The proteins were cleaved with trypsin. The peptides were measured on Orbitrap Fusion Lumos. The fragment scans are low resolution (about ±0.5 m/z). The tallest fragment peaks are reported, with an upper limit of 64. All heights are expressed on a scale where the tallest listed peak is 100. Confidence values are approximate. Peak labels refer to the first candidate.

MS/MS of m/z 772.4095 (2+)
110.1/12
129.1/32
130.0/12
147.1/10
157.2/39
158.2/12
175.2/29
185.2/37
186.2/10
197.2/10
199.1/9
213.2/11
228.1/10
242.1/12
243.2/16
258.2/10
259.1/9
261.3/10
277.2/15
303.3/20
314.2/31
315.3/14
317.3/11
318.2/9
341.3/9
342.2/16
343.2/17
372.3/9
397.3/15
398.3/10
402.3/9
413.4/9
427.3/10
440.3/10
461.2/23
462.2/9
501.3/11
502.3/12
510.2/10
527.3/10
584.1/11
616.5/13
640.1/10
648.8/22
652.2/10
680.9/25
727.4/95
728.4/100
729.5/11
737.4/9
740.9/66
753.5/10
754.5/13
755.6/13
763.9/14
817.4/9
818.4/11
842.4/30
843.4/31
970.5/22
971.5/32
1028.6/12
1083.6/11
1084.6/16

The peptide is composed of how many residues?
The peptide has 13 residues.

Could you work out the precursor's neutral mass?
1542.804 Da; that is (m/z − 1.00728) times 2.

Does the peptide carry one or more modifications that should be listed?
Yes, namely oxidation on M4.

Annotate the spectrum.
{"a2": 157.2, "y1": 175.2, "b2": 185.2, "y2": 303.3, "b3": 314.2, "y3": 402.3, "b4": 461.2, "b4 iso1": 462.2, "y4": 501.3, "y6": 727.4, "b7": 817.4, "y7": 842.4, "y8": 970.5, "y9": 1083.6}

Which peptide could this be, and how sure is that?
AIEM(ox)LKDPEVVQR
Assignment confidence: very high, 99%
Alternative assignments: nothing close